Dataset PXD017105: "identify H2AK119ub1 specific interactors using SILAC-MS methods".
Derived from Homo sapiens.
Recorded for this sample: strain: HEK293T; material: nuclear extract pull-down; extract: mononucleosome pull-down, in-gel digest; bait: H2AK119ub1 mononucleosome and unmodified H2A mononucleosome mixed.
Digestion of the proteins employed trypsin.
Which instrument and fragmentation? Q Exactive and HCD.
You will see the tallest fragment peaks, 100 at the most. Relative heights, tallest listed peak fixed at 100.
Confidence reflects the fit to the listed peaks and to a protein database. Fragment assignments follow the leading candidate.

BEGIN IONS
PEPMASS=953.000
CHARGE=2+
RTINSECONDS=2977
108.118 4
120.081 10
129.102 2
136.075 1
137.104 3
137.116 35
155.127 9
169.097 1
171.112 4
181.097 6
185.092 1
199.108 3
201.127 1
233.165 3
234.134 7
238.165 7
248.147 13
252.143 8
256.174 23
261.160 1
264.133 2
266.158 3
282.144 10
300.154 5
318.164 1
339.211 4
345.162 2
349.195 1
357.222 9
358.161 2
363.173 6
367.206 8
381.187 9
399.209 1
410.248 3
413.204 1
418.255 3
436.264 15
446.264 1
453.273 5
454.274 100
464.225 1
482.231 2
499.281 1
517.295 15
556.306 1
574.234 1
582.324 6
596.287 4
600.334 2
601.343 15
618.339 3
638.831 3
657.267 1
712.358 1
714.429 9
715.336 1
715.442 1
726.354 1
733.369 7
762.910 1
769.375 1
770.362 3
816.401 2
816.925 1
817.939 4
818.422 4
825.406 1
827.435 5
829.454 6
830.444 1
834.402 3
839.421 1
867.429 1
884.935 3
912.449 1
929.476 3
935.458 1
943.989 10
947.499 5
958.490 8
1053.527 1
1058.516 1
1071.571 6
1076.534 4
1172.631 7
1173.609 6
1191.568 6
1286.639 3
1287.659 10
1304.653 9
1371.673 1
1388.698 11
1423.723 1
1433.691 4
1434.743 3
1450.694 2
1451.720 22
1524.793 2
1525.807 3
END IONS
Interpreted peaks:
- y_1 +K(+8), 155.127
- y_2 +T, 256.174
- y_3 +T, 357.222
- y_4 +P, 454.274
- y_5 +F, 601.343
- y_6 +L, 714.429
- y_7 +D, 829.454
- y_8 +E, 958.490
- y_9 +L, 1071.571
- y_10 +T, 1172.631
- y_11 +D, 1287.659
- y_12 +T, 1388.698
- y_13 +K(+8), 1524.793
- y_13²⁺, 762.910
- y_14²⁺ +E, 827.435
- y_15²⁺ +D, 884.935
- b_2 +K(+8)D, 252.143
- b_3 +E, 381.187
- b_4 +K(+8), 517.295
- b_5 +T, 618.339
- b_6 +D, 733.369
- b_8 +TL, 947.499
- b_9 +E, 1076.534
- b_10 +D, 1191.568
- b_10²⁺, 596.287
- b_11 +L, 1304.653
- b_12 +F, 1451.720
- b_12²⁺, 726.354
- b_14²⁺ +PT, 825.406
- y_1-H2O, 137.116
- y_2-H2O, 238.165
- y_3-H2O, 339.211
- y_4-H2O, 436.264
- y_12-NH3, 1371.673
- y_14-H2O²⁺, 818.422
- b_2-H2O, 234.134
- b_3-H2O, 363.173
- b_4-H2O, 499.281
- b_5-H2O, 600.334
- b_7-H2O, 816.401
- b_8-H2O, 929.476
- b_9-H2O, 1058.516
- b_11-H2O, 1286.639
- b_12-H2O, 1433.691
- b_15-NH3²⁺, 867.429
- a_12, 1423.723
- precursor-H2O²⁺, 943.989
- int(PT-CO), 171.112
- int(PT-H2O), 181.097
- int(PT), 199.108
- int(LF-CO), 233.165
- int(EK(+8)-H2O), 248.147
- int(LF), 261.160
- int(EK(+8)), 266.158
- int(PTT-H2O), 282.144
- int(PTT), 300.154
- int(EK(+8)T-H2O), 349.195
- int(LED), 358.161
- int(EK(+8)T), 367.206
- int(DEK(+8)T), 482.231
- imm F, 120.081
- y_13 M+1, 1525.807
Leading candidate: K(+8)DEK(+8)TDTLEDLFPTTK(+8), probability 0.99
Monoisotopic mass: 1903.9841 Da
Share of listed intensity explained: 87%
Protein match: X-ray repair cross-complementing protein 5 (XRCC5, P13010)
Protein's organism: Homo sapiens
Neutral mass: 1903.985 Da
Order not fixed by the main ion series: none